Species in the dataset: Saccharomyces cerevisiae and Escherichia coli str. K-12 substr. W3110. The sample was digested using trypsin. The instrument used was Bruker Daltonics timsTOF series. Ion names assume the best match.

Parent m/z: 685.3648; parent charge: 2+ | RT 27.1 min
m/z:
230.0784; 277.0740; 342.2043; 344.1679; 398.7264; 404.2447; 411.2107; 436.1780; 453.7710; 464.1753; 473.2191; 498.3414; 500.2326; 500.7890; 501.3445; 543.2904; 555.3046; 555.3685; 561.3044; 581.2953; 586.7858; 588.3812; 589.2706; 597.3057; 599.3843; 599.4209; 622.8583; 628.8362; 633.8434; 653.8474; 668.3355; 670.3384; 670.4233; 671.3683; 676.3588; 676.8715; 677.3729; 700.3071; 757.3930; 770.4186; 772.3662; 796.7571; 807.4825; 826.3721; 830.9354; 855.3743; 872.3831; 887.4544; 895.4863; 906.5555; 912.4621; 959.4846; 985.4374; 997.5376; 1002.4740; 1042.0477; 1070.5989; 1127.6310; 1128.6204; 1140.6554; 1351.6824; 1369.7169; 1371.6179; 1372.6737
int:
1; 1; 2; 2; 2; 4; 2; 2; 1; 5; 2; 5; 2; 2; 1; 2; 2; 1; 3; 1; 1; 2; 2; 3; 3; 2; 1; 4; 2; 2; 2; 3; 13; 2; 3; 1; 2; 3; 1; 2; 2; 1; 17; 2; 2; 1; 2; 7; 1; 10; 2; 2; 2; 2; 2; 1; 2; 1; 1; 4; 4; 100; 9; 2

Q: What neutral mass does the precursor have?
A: Take the m/z, subtract 1.00728, multiply what remains by 2, and you get 1368.715 Da.

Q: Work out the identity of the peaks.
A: b2 230.0784 | y7^2+ 404.2447 | y8^2+ 453.7710 | b4 464.1753 | y4 498.3414 | y5 599.3843 | y6 670.4233 | parent-18^2+ 676.3588 | b6 700.3071 | y7 807.4825 | b8-17 855.3743 | b8 872.3831 | y8 906.5555 | y10 1140.6554 | parent 1369.7169

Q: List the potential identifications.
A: NDAYVHATPLIR
ID confidence: 99%

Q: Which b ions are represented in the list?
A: b2, b4, b6 and b8.